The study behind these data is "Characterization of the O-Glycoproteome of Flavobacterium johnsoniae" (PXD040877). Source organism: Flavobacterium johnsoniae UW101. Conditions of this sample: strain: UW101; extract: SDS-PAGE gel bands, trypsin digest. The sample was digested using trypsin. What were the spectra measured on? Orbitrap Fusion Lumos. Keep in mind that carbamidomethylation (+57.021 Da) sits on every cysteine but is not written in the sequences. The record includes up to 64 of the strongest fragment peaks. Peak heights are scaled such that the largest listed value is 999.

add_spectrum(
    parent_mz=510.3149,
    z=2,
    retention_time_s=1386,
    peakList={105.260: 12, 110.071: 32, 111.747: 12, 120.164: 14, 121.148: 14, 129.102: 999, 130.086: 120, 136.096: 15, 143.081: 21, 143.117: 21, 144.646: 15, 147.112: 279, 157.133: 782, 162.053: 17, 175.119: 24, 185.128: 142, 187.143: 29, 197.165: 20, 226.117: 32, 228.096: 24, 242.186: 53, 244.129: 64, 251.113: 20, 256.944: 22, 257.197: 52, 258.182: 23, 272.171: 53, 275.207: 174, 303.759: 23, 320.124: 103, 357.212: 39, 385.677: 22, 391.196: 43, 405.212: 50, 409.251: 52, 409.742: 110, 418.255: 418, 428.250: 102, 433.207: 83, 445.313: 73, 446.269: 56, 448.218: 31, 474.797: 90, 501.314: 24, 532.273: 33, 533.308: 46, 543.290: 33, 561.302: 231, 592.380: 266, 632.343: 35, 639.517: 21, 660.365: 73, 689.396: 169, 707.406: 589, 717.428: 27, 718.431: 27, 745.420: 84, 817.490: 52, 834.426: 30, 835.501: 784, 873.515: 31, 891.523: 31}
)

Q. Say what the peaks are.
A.
129.10,y1-H2O
130.09,y1-NH3
147.11,y1
157.13,a2
185.13,b2
242.19,int IK
244.13,int KD
257.20,y2-H2O
258.18,y2-NH3
275.21,y2
320.12,int DFG
357.21,int IKD
391.20,int KDF
409.25,y7-H2O^2+
409.74,y7-NH3^2+
418.26,y7^2+
428.25,b4
433.21,int DFGI
445.31,y4
448.22,int KDFG
474.80,y8^2+
501.31,precursor-H2O^2+
592.38,y5
632.34,b6
689.40,y6-H2O
707.41,y6
717.43,a7
745.42,b7
817.49,y7-H2O
835.50,y7
873.52,b8

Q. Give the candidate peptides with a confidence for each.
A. {"AIKDFGIKK": "99%"}

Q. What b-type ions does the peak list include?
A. b2, b4, b6, b7 and b8.